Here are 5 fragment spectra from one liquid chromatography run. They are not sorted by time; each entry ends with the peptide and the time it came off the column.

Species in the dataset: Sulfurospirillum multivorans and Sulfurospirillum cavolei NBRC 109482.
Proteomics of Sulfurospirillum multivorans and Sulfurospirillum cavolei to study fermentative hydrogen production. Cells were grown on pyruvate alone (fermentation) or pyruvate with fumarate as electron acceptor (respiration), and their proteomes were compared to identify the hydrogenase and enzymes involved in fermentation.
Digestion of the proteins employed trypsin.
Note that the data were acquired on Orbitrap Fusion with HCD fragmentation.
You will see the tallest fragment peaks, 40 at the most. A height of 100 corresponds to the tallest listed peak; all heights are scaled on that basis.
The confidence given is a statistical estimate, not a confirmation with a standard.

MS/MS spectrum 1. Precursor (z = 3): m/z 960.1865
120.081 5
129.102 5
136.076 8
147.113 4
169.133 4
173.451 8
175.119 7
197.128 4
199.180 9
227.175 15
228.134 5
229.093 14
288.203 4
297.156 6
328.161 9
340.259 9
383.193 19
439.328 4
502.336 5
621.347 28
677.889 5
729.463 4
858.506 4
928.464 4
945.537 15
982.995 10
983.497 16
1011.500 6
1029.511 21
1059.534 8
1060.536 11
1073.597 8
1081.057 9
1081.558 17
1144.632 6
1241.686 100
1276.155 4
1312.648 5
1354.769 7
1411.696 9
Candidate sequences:
#1 LIIVDDGSDTPVADIIPAQSENLTILR | high, 99%
Identified fragments:
- 169.133: internal PV-CO
- 175.119: y1
- 197.128: internal PV
- 199.180: a2
- 227.175: b2
- 228.134: internal NL
- 288.203: y2
- 297.156: internal PAQ
- 340.259: b3
- 383.193: internal PVAD
- 439.328: b4
- 502.336: y4
- 621.347: y11 2+
- 677.889: y12 2+
- 729.463: y6
- 858.506: y7
- 928.464: b9
- 945.537: y8
- 1011.500: b10-H2O
- 1029.511: b10
- 1073.597: y9
- 1144.632: y10
- 1241.686: y11
- 1354.769: y12
- 1411.696: b14
RT: 85.5 min

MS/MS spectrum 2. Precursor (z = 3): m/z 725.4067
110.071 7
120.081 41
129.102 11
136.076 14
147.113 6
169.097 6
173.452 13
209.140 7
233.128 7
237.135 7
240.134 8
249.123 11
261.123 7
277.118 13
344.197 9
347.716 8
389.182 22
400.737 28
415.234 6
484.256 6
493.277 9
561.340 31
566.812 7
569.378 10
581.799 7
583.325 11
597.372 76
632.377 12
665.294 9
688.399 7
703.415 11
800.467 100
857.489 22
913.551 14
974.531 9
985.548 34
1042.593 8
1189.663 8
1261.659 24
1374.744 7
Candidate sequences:
#1 LRDIVPYQFELPAAPFVAK | high, 99%
Identified fragments:
- 120.081: imm. F
- 129.102: y1-H2O
- 136.076: imm. Y
- 147.113: y1
- 169.097: internal PA
- 233.128: internal PY-CO
- 240.134: internal PAA
- 249.123: internal FE-CO
- 261.123: internal PY
- 277.118: internal FE
- 344.197: internal PFV
- 347.716: b6 2+
- 389.182: internal PYQ
- 400.737: y8 2+
- 415.234: internal APFV
- 484.256: internal PAAPF
- 493.277: b8 2+
- 561.340: y5
- 566.812: b9 2+
- 569.378: a5
- 583.325: internal PAAPFV
- 597.372: b5
- 632.377: y6
- 665.294: internal PYQFE
- 703.415: y7
- 800.467: y8
- 857.489: b7
- 913.551: y9
- 985.548: b8
- 1042.593: y10
- 1189.663: y11
- 1261.659: b10
- 1374.744: b11
RT: 75.2 min

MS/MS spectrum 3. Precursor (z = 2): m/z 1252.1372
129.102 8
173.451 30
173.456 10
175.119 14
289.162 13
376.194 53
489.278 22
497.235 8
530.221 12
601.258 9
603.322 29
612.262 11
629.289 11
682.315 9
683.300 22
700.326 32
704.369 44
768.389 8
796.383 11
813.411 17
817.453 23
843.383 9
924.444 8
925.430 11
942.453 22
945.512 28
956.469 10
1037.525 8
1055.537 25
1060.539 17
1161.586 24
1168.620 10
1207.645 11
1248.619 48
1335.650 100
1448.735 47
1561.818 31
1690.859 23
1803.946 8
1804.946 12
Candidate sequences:
#1 VADTQNALELLSSTDQLTNLSNR | high, 99%
Identified fragments:
- 175.119: y1
- 289.162: y2
- 376.194: y3
- 489.278: y4
- 497.235: b5-H2O
- 603.322: y5
- 612.262: b6-NH3
- 629.289: b6
- 682.315: b7-H2O
- 683.300: b7-NH3
- 700.326: b7
- 704.369: y6
- 796.383: b8-NH3
- 813.411: b8
- 817.453: y7
- 924.444: b9-H2O
- 925.430: b9-NH3
- 942.453: b9
- 945.512: y8
- 1037.525: b10-H2O
- 1055.537: b10
- 1060.539: y9
- 1161.586: y10
- 1168.620: b11
- 1248.619: y11
- 1335.650: y12
- 1448.735: y13
- 1561.818: y14
- 1690.859: y15
- 1803.946: y16
- 1804.946: y16 13C
RT: 76.8 min

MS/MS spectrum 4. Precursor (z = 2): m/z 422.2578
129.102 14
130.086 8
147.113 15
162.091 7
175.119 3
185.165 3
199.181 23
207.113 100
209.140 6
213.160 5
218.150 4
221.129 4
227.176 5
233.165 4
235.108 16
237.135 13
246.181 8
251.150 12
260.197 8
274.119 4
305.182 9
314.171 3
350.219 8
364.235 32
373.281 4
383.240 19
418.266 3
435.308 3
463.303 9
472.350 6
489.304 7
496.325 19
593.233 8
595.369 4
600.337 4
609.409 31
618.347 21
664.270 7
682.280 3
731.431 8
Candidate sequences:
#1 SFLLHVK | high, 99%
Identified fragments:
- 129.102: y1-H2O
- 130.086: y1-NH3
- 147.113: y1
- 199.181: internal LL-CO
- 207.113: a2
- 209.140: internal HV-CO
- 227.176: internal LL
- 235.108: b2
- 237.135: internal HV
- 246.181: y2
- 251.150: internal LH
- 350.219: internal LHV
- 364.235: internal LLH
- 383.240: y3
- 463.303: internal LLHV
- 496.325: y4
- 609.409: y5
RT: 36.2 min

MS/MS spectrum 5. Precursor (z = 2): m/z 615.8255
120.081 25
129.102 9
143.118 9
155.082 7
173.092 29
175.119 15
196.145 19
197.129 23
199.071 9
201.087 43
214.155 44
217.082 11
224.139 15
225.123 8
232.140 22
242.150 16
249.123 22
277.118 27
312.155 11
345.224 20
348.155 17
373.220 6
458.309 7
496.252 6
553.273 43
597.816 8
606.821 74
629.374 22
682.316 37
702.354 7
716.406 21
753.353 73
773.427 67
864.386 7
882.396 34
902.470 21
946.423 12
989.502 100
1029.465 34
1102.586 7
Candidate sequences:
#1 QLSEGSGNILGR | high, 99%
Identified fragments:
- 175.119: y1
- 199.071: internal SE-H2O
- 214.155: a2
- 217.082: internal SE
- 224.139: b2-H2O
- 225.123: b2-NH3
- 232.140: y2
- 242.150: b2
- 312.155: b3-NH3
- 345.224: y3
- 458.309: y4
- 606.821: parent-H2O 2+
- 629.374: y6
- 716.406: y7
- 773.427: y8
- 902.470: y9
- 989.502: y10
- 1102.586: y11
Probable co-eluting peptide: AEFEAEGSSFR [z=2] - b2 201.087, b3 348.155, y4 496.252, y5 553.273, y6 682.316, y7 753.353, y8 882.396, y9 1029.465
RT: 35.6 min